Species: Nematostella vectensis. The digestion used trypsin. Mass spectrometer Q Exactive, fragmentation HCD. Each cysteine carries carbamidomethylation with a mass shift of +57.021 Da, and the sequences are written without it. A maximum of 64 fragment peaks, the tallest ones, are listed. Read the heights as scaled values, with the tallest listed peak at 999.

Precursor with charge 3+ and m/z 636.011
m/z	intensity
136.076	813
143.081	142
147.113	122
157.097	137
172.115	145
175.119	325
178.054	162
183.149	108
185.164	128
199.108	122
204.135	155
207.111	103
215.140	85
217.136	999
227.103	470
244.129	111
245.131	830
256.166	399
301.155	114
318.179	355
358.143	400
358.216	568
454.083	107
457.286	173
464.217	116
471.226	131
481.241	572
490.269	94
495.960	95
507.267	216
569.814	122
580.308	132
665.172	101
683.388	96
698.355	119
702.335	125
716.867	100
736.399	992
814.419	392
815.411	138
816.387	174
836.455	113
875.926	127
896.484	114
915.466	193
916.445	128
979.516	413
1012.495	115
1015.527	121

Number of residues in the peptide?
Length: 18 residues.

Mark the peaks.
136.076 (imm(Y)), 147.113 (y1), 157.097 (internal-VG), 199.108 (internal-PE-28), 204.135 (y2), 217.136 (a2), 227.103 (internal-PE), 244.129 (internal-GSV), 245.131 (b2), 256.166 (internal-VVG), 301.155 (y3-17), 318.179 (y3), 358.143 (internal-PEM), 358.216 (b3), 457.286 (b4), 464.217 (y4-17), 471.226 (internal-PEMI), 481.241 (y4), 490.269 (y10(2+)), 580.308 (y5), 683.388 (b6), 716.867 (y14-17(2+)), 736.399 (y7), 814.419 (b7), 979.516 (y10)

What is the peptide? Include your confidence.
MIIVPEMIGSVVGVYNGK
Confidence in the match: confident, 99%

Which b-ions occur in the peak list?
b2, b3, b4, b6 and b7.

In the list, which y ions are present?
y1, y2, y3, y4, y5, y7 and y10.

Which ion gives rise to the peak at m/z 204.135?
m/z 204.135: y2, the last 2 residues (GK), charge 1+.

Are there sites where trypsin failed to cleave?
The peptide contains none.